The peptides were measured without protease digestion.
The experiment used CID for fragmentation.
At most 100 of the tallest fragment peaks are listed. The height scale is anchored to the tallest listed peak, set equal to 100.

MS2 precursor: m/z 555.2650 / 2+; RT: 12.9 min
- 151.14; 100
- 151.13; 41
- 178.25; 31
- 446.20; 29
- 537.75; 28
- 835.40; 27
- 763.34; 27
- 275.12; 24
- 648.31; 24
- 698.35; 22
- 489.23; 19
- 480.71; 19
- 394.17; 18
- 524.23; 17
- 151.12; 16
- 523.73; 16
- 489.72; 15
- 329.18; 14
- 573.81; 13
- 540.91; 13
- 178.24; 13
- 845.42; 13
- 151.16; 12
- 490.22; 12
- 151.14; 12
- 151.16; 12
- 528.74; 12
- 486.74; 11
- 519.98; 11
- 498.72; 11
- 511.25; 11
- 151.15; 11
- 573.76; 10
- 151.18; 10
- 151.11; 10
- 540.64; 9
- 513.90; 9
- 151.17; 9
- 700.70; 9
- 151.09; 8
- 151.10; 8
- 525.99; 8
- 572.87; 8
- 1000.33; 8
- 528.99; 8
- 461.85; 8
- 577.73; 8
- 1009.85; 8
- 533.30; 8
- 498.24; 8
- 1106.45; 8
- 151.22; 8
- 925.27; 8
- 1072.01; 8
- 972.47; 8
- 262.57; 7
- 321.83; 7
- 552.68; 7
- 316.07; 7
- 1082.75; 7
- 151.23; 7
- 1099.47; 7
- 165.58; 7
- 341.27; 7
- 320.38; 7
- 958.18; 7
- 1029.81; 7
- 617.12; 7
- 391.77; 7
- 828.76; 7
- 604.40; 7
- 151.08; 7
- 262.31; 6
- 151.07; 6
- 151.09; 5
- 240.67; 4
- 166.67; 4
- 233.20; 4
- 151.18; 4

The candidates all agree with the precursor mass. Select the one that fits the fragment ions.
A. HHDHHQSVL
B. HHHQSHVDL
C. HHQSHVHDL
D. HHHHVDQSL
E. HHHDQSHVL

D; HHHHVDQSL. Matched b and y ions by option: 5 for A, 6 for B, 6 for C, 9 for D and 6 for E.

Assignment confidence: 0.99
Peak assignments: 275.12 b2, 329.18 y3-H2O, 394.17 b3-H2O, 446.20 b7^2, 480.71 b8-H2O^2, 486.74 y8^2, 489.72 b8^2, 511.25 HHHV internal, 648.31 b5, 698.35 y6, 763.34 b6, 835.40 y7, 972.47 y8